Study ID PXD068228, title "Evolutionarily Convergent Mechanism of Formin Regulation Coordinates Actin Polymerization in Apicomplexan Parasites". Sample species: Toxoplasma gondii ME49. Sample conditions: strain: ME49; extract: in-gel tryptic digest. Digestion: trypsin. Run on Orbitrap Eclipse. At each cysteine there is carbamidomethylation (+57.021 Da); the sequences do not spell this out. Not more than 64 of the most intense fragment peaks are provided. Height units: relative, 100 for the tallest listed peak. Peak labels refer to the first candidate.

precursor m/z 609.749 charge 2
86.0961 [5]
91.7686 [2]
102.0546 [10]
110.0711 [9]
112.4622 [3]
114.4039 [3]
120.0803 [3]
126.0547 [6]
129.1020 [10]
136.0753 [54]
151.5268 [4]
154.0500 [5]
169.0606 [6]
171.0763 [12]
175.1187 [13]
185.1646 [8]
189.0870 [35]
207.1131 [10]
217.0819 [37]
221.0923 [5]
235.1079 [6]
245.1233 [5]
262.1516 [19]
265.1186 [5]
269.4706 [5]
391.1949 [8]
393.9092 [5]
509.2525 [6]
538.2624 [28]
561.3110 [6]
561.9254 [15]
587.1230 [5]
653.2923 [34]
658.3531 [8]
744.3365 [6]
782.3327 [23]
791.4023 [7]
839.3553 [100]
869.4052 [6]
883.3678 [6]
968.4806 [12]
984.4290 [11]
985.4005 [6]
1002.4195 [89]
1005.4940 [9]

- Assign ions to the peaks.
  - y1, 175.12
- y2, 262.15
- y3, 391.19
- y4, 538.26
- y5, 653.29
- y6, 782.33
- y7, 839.36
- y8, 1002.42
- b2, 217.08
- y2-NH3, 245.12
- y8-NH3, 985.40
- a2, 189.09
- YG internal, 221.09
- immonium E, 102.05
- immonium F, 120.08
- immonium Y, 136.08

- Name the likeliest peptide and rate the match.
  SEYGEDFESR
Probability correct: 99%
Next best: nothing close

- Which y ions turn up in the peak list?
  y1, y2, y3, y4, y5, y6, y7 and y8.

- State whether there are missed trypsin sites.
  There are none.

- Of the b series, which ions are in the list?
  b2.